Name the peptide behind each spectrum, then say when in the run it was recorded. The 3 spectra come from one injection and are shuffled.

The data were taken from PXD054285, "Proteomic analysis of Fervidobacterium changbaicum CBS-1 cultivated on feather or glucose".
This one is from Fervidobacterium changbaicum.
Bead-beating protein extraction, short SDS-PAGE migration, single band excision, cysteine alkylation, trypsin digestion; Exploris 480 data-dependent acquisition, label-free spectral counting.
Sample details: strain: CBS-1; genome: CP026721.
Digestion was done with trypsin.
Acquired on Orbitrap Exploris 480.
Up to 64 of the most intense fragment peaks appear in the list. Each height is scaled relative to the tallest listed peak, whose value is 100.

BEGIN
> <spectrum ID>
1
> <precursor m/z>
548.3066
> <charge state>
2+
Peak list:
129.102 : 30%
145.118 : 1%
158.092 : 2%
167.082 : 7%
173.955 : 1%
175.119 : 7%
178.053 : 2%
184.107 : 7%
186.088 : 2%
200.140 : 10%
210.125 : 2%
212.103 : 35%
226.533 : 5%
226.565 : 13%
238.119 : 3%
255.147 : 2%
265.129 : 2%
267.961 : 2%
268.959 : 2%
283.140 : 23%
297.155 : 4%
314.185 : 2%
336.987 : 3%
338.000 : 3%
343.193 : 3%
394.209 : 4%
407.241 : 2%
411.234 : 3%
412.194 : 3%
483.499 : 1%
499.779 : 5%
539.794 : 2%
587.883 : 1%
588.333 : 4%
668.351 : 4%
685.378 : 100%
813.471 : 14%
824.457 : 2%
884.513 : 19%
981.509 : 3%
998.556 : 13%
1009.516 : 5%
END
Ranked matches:
  PNAKPWQVR (0.99)
Peak labels:
685.378 → y5
212.103 → b2
283.140 → b3
884.513 → y7
813.471 → y6
998.556 → y8
200.140 → int AK
175.119 → y1
184.107 → a2
499.779 → y8++
394.209 → b4-NH3
668.351 → y5-NH3
588.333 → y4
411.234 → b4
343.193 → y5++
158.092 → y1-NH3
265.129 → b3-H2O
407.241 → y6++
539.794 → precursor-NH3++
314.185 → int NAK
255.147 → a3
186.088 → int NA
Recorded at 32.9 min

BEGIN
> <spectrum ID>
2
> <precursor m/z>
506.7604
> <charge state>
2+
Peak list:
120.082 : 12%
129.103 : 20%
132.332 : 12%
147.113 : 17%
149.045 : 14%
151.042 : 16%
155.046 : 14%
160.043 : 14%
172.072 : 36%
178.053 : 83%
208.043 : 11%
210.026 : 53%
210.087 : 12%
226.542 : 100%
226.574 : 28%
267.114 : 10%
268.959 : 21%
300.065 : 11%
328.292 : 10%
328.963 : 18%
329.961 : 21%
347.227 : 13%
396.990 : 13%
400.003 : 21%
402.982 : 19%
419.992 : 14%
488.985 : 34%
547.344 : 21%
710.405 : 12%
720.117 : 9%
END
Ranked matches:
  GNMYTVTVK (0.99)
Peak labels:
172.072 → b2
547.344 → y5
129.103 → y1-H2O
147.113 → y1
155.046 → b2-NH3
347.227 → y3
710.405 → y6
Recorded at 35.6 min

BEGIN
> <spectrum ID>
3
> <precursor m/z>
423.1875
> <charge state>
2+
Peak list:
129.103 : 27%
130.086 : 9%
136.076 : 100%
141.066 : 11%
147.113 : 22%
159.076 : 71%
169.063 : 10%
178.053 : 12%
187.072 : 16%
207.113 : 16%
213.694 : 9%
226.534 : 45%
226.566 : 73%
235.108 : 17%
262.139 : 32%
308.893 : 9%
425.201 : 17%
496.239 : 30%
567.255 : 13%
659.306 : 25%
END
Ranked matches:
  DAYAYDK (0.99)
Peak labels:
136.076 → immonium Y
159.076 → a2
262.139 → y2
496.239 → y4
129.103 → y1-H2O
659.306 → y5
147.113 → y1
235.108 → int AY
425.201 → y3
207.113 → int AY-CO
187.072 → b2
169.063 → b2-H2O
130.086 → y1-NH3
Recorded at 19.9 min